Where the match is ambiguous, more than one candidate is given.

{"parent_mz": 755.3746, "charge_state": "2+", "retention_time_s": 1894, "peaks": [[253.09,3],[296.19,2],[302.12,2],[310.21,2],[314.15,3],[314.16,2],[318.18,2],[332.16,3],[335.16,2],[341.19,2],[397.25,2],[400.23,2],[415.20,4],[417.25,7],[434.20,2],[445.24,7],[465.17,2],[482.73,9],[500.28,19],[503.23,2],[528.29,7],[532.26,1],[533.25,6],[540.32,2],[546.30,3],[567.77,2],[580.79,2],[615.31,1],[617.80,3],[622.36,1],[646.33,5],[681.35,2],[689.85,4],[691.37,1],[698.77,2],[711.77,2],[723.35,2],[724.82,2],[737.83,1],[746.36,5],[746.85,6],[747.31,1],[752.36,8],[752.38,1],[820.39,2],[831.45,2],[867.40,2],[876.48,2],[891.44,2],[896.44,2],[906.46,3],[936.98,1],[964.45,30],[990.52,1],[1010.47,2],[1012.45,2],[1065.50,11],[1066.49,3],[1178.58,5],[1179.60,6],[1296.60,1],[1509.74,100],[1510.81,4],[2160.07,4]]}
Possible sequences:
#1 MSLLTPDHDPVER | 99%
Modifications: none
Molecular formula: C64H104N18O22S
Explained intensity: 75%
From protein: histidine kinase (phoR, A0A0H3C6G0)
Protein's organism: Caulobacter vibrioides
Precursor neutral mass: 1508.735 Da
Order not fixed by the main ion series: P10-R13
Annotated peaks:
m/z 500.28: y4
m/z 615.31: y5 +D
m/z 752.36: y6 +H
m/z 867.40: y7 +D
m/z 434.20: y7++
m/z 964.45: y8 +P
m/z 482.73: y8++
m/z 1065.50: y9 +T
m/z 533.25: y9++
m/z 1178.58: y10 +L
m/z 646.33: y11++ +L
m/z 689.85: y12++ +S
m/z 332.16: b3 +MSL
m/z 445.24: b4 +L
m/z 546.30: b5 +T
m/z 1010.47: b9
m/z 580.79: y10-H2O++
m/z 681.35: y12-NH3++
m/z 314.16: b3-H2O
m/z 528.29: b5-H2O
m/z 417.25: a4
m/z 746.36: prec-H2O++
m/z 746.85: prec-NH3++
m/z 1509.74: prec
m/z 253.09: DH internal
m/z 465.17: PDHD internal

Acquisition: Sample organism: Caulobacter vibrioides NA1000. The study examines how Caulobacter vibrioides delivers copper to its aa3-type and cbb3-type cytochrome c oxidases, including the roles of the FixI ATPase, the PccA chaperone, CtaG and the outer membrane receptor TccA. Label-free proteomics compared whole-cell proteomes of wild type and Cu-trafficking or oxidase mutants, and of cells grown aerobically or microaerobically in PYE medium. Digest: trypsin. The peptides were measured on timsTOF Pro.